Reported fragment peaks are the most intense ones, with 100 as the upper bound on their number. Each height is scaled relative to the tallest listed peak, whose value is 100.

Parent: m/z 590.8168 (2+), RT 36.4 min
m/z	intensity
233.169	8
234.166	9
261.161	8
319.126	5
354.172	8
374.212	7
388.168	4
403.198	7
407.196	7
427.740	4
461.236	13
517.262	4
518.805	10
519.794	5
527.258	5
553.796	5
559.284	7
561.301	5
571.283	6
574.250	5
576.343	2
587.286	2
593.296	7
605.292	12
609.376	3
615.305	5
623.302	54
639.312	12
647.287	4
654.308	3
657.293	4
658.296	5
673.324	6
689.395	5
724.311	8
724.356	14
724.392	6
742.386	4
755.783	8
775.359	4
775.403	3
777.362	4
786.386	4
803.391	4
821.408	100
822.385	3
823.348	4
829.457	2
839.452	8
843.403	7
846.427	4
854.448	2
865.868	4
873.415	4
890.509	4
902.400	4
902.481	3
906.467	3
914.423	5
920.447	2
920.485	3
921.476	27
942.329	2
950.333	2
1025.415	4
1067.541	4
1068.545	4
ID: LFVPTPYDTK
Assignment confidence: 0.99
Next best: nothing close
Modified residues: none | Monoisotopic mass: 1179.6176 Da | Intensity explained: 43% | Backbone bonds with an ion: 5 of 9 | Protein match: Putrescine-binding periplasmic protein (BruAb1_1599, Q57BR1) | Position in protein: 342-351 | Species: Brucella abortus | Measured neutral mass: 1179.619 Da | Order taken from the database: P6-K10
Peaks accounted for: 821.408 y7 | 623.302 y5 | 724.356 y6 | 605.292 y5-18 | 233.169 a2 | 261.161 b2 | 354.172 y6-17^2+ | 574.250 int(PTPYD) | 1067.541 y9 | 1068.545 y9 isotope | 803.391 y7-18 | 920.485 y8

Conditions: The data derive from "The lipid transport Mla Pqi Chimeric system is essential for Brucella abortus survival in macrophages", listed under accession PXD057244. Biological source: Brucella abortus. Sample details: material: cell lysate; extract: Strep-tag affinity pull-down of MpcA (MagStrep XT beads). Peptides were produced with trypsin as the protease. MS used: timsTOF Pro.